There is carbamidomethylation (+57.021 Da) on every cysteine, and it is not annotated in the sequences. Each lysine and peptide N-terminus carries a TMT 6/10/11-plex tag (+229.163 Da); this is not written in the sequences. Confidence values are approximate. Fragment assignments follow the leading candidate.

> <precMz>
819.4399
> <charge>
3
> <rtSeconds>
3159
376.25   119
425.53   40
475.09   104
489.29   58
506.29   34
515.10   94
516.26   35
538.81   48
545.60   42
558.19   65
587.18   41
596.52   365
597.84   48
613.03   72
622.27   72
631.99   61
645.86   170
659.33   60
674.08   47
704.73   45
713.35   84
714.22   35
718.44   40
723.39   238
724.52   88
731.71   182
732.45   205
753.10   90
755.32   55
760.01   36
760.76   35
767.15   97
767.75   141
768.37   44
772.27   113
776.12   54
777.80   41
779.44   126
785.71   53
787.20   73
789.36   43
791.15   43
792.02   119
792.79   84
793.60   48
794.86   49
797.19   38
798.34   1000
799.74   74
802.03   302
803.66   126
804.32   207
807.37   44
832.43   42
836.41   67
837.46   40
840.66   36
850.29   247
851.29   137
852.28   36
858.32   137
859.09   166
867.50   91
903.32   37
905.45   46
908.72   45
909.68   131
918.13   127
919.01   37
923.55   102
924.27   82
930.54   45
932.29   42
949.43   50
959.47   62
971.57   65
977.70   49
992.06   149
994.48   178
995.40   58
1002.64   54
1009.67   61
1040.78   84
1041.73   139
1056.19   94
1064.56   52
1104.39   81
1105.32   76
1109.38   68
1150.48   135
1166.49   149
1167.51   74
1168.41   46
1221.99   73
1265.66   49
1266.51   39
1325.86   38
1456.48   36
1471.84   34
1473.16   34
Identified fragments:
- y(1) +K, 376.25
- y(2) +V, 475.09
- y(3) +M(ox), 622.27
- y(4) +T, 723.39
- y(5) +L, 836.41
- y(6) +S, 923.55
- y(7) +A, 994.48
- y(8) +D, 1109.38
- y(9) +G, 1166.49
- y(10) +V, 1265.66
- y(12) 2+ +ED, 755.32
- y(13) 2+ +P, 804.32
- y(16) 2+ +PTH, 971.57
- y(18) 2+ +SV, 1064.56
- b(3) +VSV, 515.10
- b(5) +PT, 713.35
- b(6) +H, 850.29
- b(9) 2+ +PED, 596.52
- b(10) 2+ +V, 645.86
- b(12) 2+ +GD, 731.71
- b(13) 2+ +A, 767.75
- b(15) 2+ +SL, 867.50
- b(16) 2+ +T, 918.13
- b(18) 2+ +M(ox)V, 1040.78
- y(6)-H2O, 905.45
- b(6)-H2O, 832.43
- b(14)-H2O 2+, 802.03
- b(15)-H2O 2+, 858.32
- b(3) 13C, 516.26
- b(5) 13C, 714.22
- y(4) 13C, 724.52
- y(5) 13C, 837.46
- b(6) 13C, 851.29
- y(7) 13C, 995.40
- y(9) 13C, 1167.51
- y(10) 13C, 1266.51
Proposed sequence: VSVPTHPEDVGDASLTM(ox)VK
Estimated probability: 99%
Modifications: oxidation on M17; Formula: C101[13C]8H180N24[15N]2O35S; Precursor mass error: -2.3 ppm; Intensity explained: 44%; Measured neutral mass: 2455.298 Da

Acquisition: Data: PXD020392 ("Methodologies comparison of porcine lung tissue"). The sample was sourced from Sus scrofa domesticus. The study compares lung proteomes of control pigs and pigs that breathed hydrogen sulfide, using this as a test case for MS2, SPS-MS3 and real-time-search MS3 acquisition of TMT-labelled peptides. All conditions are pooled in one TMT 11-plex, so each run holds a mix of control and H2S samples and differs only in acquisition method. The sample: material: lung tissue; tmt mix: control and hydrogen sulfide inhalation lung samples; fraction: fraction 4. Protein cleavage by trypsin. Instrument = Orbitrap Fusion Lumos; fragmentation = CID. MS2 resolution: low (0.5 m/z tolerance).